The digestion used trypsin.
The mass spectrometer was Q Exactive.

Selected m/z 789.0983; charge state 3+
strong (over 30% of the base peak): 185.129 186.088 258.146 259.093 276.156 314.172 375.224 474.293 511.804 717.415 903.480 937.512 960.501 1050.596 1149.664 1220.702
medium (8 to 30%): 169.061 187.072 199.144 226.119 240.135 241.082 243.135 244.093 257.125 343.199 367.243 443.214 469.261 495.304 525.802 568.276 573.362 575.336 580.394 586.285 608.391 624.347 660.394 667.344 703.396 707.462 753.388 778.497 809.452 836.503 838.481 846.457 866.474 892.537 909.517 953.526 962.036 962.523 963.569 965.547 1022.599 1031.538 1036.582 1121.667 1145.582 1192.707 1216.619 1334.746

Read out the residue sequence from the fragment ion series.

The neutral mass of the precursor (m/z 789.0983, 3+) is 2364.273 Da.

y series, read from the C-terminus, starting from water plus a proton (19.018):
y2 276.156: +257.138 = perhaps E + K, or R + T (order unknown)
y3 375.224: +99.068 = V
y4 474.293: +99.069 = V
y5 573.362: +99.069 = V
y6 660.394: +87.032 = S
y7 717.415: +57.021 = G
y8 846.457: +129.042 = E
y9 903.480: +57.023 = G
y10 960.501: +57.021 = G
y11 1031.538: +71.037 = A
y12 1145.582: +114.044 = N
y13 1216.619: +71.037 = A
From the last y ion up to MH+: 1148.66 = a gap of unknown composition

Reading the b ions from the N-terminus, with a proton (1.007) as the start:
b2 185.129: +184.122 = perhaps A + L/I (order unknown)
b3 314.172: +129.043 = E
b4 443.214: +129.042 = E
b? 809.452: +366.238 = a gap of unknown composition
b? 937.512: +128.060 = Q
b? 1050.596: +113.084 = L/I
b? 1149.664: +99.068 = V
b? 1220.702: +71.038 = A
b? 1334.746: +114.044 = N

So far the sequence reads [gap 184.122]EE[gap 366.238]QLVANAGGEGSVVV[gap 257.138], with masses in place of the unread parts. Each L may be isoleucine.

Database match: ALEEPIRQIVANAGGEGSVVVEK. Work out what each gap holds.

AL weighs 184.121, for the gap of 184.122.
PIR weighs 366.238, for the gap of 366.238.
EK weighs 257.138, for the gap of 257.138.
The peptide's calculated mass is 2364.265 Da.

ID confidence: confident
What each peak is:
- 960.501: y10
- 185.129: b2
- 375.224: y3
- 1050.596: b9
- 717.415: y7
- 937.512: b8
- 474.293: y4
- 1149.664: b10
- 186.088: internal AN
- 276.156: y2
- 903.480: y9
- 314.172: b3
- 258.146: y2-18
- 1220.702: b11
- 259.093: internal EE
- 469.261: b8^2
- 1031.538: y11
- 1022.599: a9
- 1121.667: a10
- 1145.582: y12
- 443.214: b4
- 1216.619: y13
- 707.462: internal PIRQIV
- 525.802: b9^2
- 809.452: b7
- 257.125: internal ANA
- 1192.707: a11
- 241.082: internal EE-18
- 846.457: y8
- 962.036: y19^2
- 703.396: b13^2
- 495.304: internal PIRQ
- 243.135: internal LE
- 343.199: internal GSVV
- 573.362: y5
- 187.072: internal GE
- 1334.746: b12
- 608.391: internal PIRQI
- 244.093: internal GGE
- 575.336: b10^2
- 660.394: y6
- 909.517: a8
- 199.144: internal VV
- 953.526: y19-17^2
- 367.243: internal PIR
- 169.061: internal GE-18